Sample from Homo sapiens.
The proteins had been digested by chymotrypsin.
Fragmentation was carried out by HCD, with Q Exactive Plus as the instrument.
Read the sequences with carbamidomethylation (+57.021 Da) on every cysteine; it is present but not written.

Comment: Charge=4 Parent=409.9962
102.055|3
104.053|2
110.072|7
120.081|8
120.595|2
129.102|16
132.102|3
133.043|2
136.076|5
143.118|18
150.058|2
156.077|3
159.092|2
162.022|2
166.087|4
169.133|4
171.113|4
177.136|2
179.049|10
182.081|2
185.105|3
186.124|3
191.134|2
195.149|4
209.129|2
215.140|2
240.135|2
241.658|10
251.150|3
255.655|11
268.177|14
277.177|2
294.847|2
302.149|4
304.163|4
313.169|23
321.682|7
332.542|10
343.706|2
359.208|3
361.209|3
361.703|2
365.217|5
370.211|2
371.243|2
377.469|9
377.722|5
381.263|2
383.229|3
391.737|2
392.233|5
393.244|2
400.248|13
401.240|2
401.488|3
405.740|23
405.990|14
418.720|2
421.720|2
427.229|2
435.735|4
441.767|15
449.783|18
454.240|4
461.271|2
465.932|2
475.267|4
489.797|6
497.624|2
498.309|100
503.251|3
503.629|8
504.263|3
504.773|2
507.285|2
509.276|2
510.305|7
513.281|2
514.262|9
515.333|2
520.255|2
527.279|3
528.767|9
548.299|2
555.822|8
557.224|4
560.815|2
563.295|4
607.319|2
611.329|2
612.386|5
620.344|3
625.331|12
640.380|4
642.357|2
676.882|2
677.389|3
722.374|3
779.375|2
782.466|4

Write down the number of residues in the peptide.
Number of residues: 13.

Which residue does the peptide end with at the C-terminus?
Leucine or isoleucine, written L/I.

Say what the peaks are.
132.102 = y1 +L; 515.333 = y4 +QRV; 400.248 = y6++ +QR; 449.783 = y7++ +V; 498.309 = y8++ +P; 332.542 = y8+++; 555.822 = y9++ +D; 620.344 = y10++ +E; 676.882 = y11++ +L; 503.629 = y12+++ +R; 642.357 = b5; 321.682 = b5++; 370.211 = b6++ +P; 782.466 = y6-NH3; 391.737 = y6-NH3++; 489.797 = y8-NH3++; 268.177 = b2-NH3; 381.263 = b3-NH3; 191.134 = b3-NH3++; 510.305 = b4-NH3; 255.655 = b4-NH3++; 625.331 = b5-NH3; 313.169 = b5-NH3++; 405.740 = prec-NH3++++; 514.262 = int. RLED; 102.055 = E immonium; 405.990 = prec-NH3++++ isotope; 677.389 = y11++ isotope

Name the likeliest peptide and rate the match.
{"KRLEDPVQRQRVL": 0.99}

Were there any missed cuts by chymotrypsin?
1 in total, after L3.